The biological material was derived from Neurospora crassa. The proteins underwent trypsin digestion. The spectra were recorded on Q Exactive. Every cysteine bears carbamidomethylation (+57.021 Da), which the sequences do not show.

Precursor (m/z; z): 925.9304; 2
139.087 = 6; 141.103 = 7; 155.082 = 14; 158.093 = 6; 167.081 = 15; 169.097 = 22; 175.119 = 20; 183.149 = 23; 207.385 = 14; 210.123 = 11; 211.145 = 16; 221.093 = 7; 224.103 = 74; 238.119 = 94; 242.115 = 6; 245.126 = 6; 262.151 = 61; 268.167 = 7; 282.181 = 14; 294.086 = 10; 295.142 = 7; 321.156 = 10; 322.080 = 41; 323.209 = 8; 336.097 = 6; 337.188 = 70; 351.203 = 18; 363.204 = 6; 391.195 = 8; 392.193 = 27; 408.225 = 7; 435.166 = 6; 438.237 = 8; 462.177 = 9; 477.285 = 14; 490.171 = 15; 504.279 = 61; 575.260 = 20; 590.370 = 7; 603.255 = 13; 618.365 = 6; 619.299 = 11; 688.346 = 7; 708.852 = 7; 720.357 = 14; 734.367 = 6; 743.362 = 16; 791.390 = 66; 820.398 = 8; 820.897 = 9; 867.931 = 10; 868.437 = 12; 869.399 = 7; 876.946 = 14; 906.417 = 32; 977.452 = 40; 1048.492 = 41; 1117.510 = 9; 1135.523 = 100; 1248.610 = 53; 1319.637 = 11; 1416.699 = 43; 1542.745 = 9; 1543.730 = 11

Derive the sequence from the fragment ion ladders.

Precursor neutral mass is 1849.846 Da (m/z 925.9304, charge state 2+).

y ladder, read from the C-terminal end, beginning with water plus a proton (19.018):
y1 175.119: +156.101 = R
y2 262.151: +87.032 = S
y3 391.195: +129.044 = E
y4 504.279: +113.084 = L/I
y5 619.299: +115.020 = D
y6 720.357: +101.058 = T
y7 791.390: +71.033 = A
y8 906.417: +115.027 = D
y9 977.452: +71.035 = A
y10 1048.492: +71.040 = A
y11 1135.523: +87.031 = S
y12 1248.610: +113.087 = L/I
y13 1319.637: +71.027 = A
y14 1416.699: +97.062 = P
Intact peptide (MH+) less the final y ion: 434.15 = a stretch that the mass alone does not identify

The b ladder begins at 1.007 (a proton) and is read from the N-terminus:
b2 211.145: +210.138 = possibly L/I + P (order not shown)
b3 268.167: +57.022 = G
b4 435.166: +166.999 = S(+79.97)
b6 603.255: +168.089 = possibly A + P (order not shown)

Putting the steps together: (210.138 Da)GS[Phospho]PALSAADATDLESR. This is not a full sequence. L = Leu or Ile.

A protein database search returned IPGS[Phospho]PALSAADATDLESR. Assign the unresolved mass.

210.138 Da is IP, whose residues add up to 210.137.
Peptide mass: 1849.846 Da (calculated).

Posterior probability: 99%
Marked peaks: [(141.103, "int. PA-CO"), (155.082, "int. PG"), (158.093, "y1-NH3"), (169.097, "int. PA"), (175.119, "y1"), (183.149, "a2"), (211.145, "b2"), (245.126, "y2-NH3"), (262.151, "y2"), (268.167, "b3"), (282.181, "int. PAL"), (322.080, "int. PGS[Phospho]"), (336.097, "int. S[Phospho]PA"), (337.188, "b4-H3PO4"), (391.195, "y3"), (435.166, "b4"), (490.171, "int. PGS[Phospho]PA"), (504.279, "y4"), (575.260, "a6"), (603.255, "b6"), (618.365, "b7-H3PO4"), (619.299, "y5"), (708.852, "y14^2"), (720.357, "y6"), (743.362, "y15-H3PO4^2"), (791.390, "y7"), (820.398, "y17-H3PO4^2"), (820.897, "y17-H3PO4^2+i"), (876.946, "parent-H3PO4^2"), (906.417, "y8"), (977.452, "y9"), (1048.492, "y10"), (1117.510, "y11-H2O"), (1135.523, "y11"), (1248.610, "y12"), (1319.637, "y13"), (1416.699, "y14"), (1542.745, "y16-H3PO4")]